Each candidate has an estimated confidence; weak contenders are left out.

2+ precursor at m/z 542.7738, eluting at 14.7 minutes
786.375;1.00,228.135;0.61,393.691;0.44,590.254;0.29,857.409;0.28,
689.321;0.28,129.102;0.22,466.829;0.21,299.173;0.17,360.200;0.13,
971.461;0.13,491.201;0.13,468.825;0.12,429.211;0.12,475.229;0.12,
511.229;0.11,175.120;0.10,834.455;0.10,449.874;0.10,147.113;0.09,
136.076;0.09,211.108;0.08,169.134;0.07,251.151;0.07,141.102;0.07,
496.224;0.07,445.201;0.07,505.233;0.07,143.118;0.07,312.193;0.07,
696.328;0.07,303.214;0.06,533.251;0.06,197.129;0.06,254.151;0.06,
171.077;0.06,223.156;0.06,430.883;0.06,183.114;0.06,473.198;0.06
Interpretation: LNAPVDDQGR
Est. probability: 99%
Close rivals: none close
Modifications: none; Elemental formula: C44H73N15O17; Calculated mass: 1083.5309 Da; Error: +2.0 ppm; Bond coverage: 8 of 9; Precursor neutral mass: 1083.533 Da; Residues whose order the peaks leave open: Q8-G9
Assigned peaks: 175.120 is y1, 360.200 is y3, 475.229 is y4, 590.254 is y5, 689.321 is y6, 786.375 is y7, 393.691 is y7++, 857.409 is y8, 429.211 is y8++, 971.461 is y9, 228.135 is b2, 299.173 is b3, 211.108 is b2-NH3, 169.134 is internal PV-CO, 197.129 is internal PV

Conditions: The sample was digested using trypsin. The fragmentation method was HCD, and the measurements were made on LTQ Orbitrap Elite.